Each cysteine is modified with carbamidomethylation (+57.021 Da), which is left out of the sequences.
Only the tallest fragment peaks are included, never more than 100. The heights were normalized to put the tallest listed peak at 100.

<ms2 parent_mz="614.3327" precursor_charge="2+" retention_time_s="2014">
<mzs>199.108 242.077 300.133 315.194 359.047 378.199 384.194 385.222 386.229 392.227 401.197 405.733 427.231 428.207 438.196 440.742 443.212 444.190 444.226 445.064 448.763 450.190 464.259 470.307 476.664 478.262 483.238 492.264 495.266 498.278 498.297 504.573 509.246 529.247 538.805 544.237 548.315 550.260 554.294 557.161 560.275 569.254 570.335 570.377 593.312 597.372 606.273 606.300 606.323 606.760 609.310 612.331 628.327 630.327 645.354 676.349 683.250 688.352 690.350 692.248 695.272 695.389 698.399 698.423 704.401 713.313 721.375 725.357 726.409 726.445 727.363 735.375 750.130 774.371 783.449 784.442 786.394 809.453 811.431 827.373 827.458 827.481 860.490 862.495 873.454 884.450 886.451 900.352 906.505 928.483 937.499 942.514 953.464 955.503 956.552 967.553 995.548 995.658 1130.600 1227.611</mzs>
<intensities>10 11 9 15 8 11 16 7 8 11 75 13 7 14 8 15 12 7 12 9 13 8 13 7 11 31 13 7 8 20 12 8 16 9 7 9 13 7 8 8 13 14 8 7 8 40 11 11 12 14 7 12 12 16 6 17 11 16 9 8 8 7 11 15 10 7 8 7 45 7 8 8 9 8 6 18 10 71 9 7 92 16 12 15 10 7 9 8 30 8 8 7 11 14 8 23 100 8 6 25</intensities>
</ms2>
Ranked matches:
1. RLDLVETPAVD [secure]
Mods: none
Chemical formula: C53H90N14O19
Theoretical neutral mass: 1226.6507 Da
Precursor mass error: +0.1 ppm
Share of listed intensity explained: 36%
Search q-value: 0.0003
From protein: Phosphatidylglycerophosphate synthase (CCNA_01217, A0A0H3C8X4)
Organism: Caulobacter vibrioides
Precursor neutral mass: 1226.651 Da
Peptide ends: one end was not made by the enzyme
Annotated peaks: 385.222: b3 | 401.197: y4 | 470.307: a4 | 498.278: b9++ | 498.297: b4 | 538.805: b10-H2O++ | 597.372: b5 | 726.409: b6 | 809.453: b7-H2O | 827.458: b7 | 906.505: b8-H2O | 967.553: a9 | 995.548: b9

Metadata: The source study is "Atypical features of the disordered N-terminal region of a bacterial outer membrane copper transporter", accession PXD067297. Organism: Caulobacter vibrioides NA1000. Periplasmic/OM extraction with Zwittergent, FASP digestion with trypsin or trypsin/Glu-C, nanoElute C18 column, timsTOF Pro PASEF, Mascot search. Sample details: strain: NA1000; medium: PYE. The sample was digested using trypsin. The mass spectrometer used for acquisition was timsTOF Pro.